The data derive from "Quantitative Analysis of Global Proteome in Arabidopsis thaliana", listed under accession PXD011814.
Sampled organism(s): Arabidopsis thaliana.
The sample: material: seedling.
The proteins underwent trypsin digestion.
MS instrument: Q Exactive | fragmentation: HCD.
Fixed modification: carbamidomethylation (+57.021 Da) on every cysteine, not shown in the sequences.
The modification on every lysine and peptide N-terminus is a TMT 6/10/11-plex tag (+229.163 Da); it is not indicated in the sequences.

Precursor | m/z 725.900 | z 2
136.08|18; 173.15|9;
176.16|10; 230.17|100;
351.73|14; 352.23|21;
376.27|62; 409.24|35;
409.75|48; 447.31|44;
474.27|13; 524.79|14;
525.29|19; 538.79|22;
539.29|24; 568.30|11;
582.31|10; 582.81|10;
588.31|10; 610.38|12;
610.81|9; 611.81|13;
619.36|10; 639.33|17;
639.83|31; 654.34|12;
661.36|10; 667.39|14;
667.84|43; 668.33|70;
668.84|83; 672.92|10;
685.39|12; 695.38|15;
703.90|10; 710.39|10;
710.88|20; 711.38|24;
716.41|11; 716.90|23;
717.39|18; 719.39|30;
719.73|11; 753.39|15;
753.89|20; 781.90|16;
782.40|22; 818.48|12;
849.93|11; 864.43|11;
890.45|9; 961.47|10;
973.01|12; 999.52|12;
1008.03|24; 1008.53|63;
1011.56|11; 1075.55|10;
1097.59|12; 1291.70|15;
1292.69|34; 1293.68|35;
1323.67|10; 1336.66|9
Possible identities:
1. TQEMINEK [0.40]
Measured neutral mass: 1449.785 Da
Labelled peaks: 376.27 is y1; 619.36 is y3; 588.31 is b3; 1075.55 is b7; 716.90 is precursor-H2O^2; 717.39 is precursor-NH3^2; 230.17 is tag ion